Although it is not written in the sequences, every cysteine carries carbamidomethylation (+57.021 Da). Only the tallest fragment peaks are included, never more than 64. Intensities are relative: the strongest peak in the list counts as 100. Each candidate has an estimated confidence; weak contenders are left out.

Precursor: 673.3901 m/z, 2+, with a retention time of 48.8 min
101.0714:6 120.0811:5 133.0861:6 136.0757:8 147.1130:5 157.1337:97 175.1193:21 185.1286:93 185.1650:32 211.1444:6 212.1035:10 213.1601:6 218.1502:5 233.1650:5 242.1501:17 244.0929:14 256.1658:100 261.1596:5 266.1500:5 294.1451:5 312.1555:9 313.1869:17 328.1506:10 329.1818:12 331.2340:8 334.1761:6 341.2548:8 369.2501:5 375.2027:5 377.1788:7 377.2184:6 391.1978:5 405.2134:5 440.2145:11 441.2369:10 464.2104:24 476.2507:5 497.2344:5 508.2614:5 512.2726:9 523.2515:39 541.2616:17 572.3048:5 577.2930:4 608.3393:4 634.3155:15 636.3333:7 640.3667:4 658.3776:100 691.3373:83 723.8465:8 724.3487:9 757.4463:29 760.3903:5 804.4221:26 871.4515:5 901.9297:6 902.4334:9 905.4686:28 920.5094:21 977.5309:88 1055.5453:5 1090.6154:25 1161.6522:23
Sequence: AIALGYVPTELAK
Est. probability: 99%
Mods: none; Precursor error: +0.3 ppm; Stretches of unproven order: A1-I2, P8-E10
Peak annotations:
256.1658,b_3
658.3776,y_6
157.1337,a_2
185.1286,b_2
977.5309,y_9
757.4463,y_7
1090.6154,y_10
1161.6522,y_11
920.5094,y_8
242.1501,internal-ALG
441.2369,internal-PTEL
328.1506,internal-PTE
512.2726,internal-PTELA
341.2548,a_4
136.0757,immonium Y
331.2340,y_3
334.1761,internal-LGY
405.2134,internal-ALGY
218.1502,y_2
369.2501,b_4
147.1130,y_1
640.3667,y_6-18

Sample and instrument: The specimen is from Synechocystis sp. PCC 6803 substr. GT-I. Sample conditions: strain: PCC 6803 substrain GT-I; material: cells; medium: BG-11; setting: turbidostat photobioreactor, artificial day-night light regime, 7% CO2. The peptides result from digestion with trypsin. For these measurements the instrument was Q Exactive HF and fragmentation was done by HCD.